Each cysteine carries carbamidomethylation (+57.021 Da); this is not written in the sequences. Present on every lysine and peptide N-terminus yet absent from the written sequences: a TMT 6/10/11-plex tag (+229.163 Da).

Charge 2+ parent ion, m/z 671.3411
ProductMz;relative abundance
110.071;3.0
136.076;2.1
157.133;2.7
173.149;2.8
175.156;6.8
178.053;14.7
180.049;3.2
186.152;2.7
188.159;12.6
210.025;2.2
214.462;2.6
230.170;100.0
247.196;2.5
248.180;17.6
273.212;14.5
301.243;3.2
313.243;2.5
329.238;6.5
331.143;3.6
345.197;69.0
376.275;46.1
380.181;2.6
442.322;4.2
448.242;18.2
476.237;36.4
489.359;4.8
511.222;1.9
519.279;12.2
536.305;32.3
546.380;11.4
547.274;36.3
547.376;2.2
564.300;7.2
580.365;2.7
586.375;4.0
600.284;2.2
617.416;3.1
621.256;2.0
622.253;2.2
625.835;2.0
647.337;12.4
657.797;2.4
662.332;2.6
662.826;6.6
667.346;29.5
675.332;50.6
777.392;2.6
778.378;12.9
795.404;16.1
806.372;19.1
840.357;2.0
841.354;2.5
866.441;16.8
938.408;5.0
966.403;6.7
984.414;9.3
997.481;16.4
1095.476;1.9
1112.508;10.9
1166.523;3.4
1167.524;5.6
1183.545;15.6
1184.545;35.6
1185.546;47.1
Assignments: 230.170 -> whole tag; 345.197 -> b1+; 675.332 -> b4+; 376.275 -> y1+; 476.237 -> b2+; 547.274 -> b3+; 536.305 -> y2+; 667.346 -> y3+; 806.372 -> b5+; 448.242 -> a2+; 866.441 -> y5+; 997.481 -> y6+; 795.404 -> y4+; 778.378 -> y4-NH3+; 647.337 -> a4+; 519.279 -> a3+; 966.403 -> b6+; 662.826 -> prec-NH3++; 938.408 -> a6+; 331.143 -> int MAQ; 662.332 -> prec-H2O++; 777.392 -> y4-H2O+
Suggested sequence: DMAQMCK, confident, 99%
Calculated mass: 1340.6656 Da
Backbone bonds with an ion: 6 of 6
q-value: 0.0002
Precursor neutral mass: 1340.668 Da

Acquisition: The digestion used trypsin.